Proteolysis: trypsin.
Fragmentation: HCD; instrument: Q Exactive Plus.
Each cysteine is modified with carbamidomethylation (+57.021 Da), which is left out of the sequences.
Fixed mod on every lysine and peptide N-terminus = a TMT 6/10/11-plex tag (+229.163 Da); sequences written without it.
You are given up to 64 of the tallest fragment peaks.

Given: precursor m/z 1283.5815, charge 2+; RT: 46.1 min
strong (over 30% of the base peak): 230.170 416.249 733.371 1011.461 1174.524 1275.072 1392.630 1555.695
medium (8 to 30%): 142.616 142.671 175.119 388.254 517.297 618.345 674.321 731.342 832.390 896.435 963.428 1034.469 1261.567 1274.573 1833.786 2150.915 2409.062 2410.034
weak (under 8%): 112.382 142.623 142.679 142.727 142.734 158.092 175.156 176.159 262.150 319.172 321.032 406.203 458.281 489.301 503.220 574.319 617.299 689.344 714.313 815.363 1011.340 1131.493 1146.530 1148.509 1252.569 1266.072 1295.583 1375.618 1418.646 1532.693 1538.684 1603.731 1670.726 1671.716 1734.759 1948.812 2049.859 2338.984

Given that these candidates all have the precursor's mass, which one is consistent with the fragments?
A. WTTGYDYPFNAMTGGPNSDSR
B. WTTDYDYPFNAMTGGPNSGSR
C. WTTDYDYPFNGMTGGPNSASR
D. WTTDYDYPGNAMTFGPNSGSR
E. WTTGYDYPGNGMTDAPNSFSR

It is B, WTTDYDYPFNAMTGGPNSGSR.

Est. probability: 99%
Peak annotations: 175.119 [y1]; 262.150 [y2]; 319.172 [y3]; 406.203 [y4]; 617.299 [y6]; 674.321 [y7]; 731.342 [y8]; 832.390 [y9]; 963.428 [y10]; 1034.469 [y11]; 1148.509 [y12]; 1295.583 [y13]; 1392.630 [y14]; 1555.695 [y15]; 1670.726 [y16]; 1833.786 [y17]; 1948.812 [y18]; 2049.859 [y19]; 2150.915 [y20]; 416.249 [b1]; 517.297 [b2]; 618.345 [b3]; 733.371 [b4]; 896.435 [b5]; 1011.461 [b6]; 1174.524 [b7]; 1418.646 [b9]; 1532.693 [b10]; 1603.731 [b11]; 1734.759 [b12]; 158.092 [y1-17]; 503.220 [y5-17]; 714.313 [y8-17]; 815.363 [y9-17]; 1131.493 [y12-17]; 388.254 [a1]; 489.301 [a2]; 1146.530 [a7]; 1274.573 [parent-18^2]; 1275.072 [parent-17^2]; 230.170 [tag ion]; 1671.716 [y16+i]